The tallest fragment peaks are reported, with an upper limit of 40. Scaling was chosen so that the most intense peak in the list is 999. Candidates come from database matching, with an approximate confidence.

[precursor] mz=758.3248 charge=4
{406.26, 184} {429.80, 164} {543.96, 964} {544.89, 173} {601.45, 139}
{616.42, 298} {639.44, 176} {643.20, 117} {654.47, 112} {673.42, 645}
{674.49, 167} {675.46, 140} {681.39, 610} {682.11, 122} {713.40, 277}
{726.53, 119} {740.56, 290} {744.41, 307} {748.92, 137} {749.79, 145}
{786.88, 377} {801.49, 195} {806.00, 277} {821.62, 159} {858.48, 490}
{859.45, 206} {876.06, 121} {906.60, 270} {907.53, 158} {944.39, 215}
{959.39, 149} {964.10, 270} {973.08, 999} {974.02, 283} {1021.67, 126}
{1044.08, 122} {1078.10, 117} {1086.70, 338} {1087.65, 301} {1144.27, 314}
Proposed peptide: TVC(cam)DAAGC(cam)VKDEYGDSTDPMGGAGPISGDK (0.90)
Precursor error: +0.4 ppm; Explained intensity: 61%; Cleavages seen: 11 of 29; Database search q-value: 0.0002; From protein: Peptidase M11 gametolysin domain-containing protein (CHLRE_03g144564v5, A8J363); Protein's organism: Chlamydomonas reinhardtii; Residues whose order the peaks leave open: T1-V2, C3-D15, S16-T17, P25-I26, S27-K30
Fragment matches:
| m/z | ion |
|---|---|
| 406.26 | y4 |
| 429.80 | y10^2 |
| 543.96 | y12^2 |
| 601.45 | y13^2 |
| 616.42 | y6 |
| 673.42 | y7 |
| 674.49 | y7 13C |
| 744.41 | y8 |
| 801.49 | y9 |
| 821.62 | b15^2 |
| 858.48 | y10 |
| 859.45 | y10 13C |
| 906.60 | b17-H2O^2 |
| 944.39 | y28^3 |
| 964.10 | b18-H2O^2 |
| 973.08 | b18^2 |
| 1021.67 | b19^2 |
| 1078.10 | b20-H2O^2 |
| 1086.70 | y12 |
| 1144.27 | b22^2 |

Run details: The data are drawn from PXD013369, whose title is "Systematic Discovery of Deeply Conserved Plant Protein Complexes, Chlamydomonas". Sample: Chlamydomonas reinhardtii. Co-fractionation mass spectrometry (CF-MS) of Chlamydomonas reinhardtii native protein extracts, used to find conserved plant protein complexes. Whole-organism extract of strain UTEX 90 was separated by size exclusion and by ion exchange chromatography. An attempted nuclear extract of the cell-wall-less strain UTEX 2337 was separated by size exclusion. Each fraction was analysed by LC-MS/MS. The sample: run type: fraction series; strain: UTEX 2337 (cell wall-less); material: whole cells; extract: nuclear extract (CelLytic PN kit); method: size exclusion fractionation (BioSep-SEC-s4000), Orbitrap Fusion; fraction: 27. Cleavage enzyme: trypsin. Fragments were measured at unit resolution, so match them within 0.5 m/z.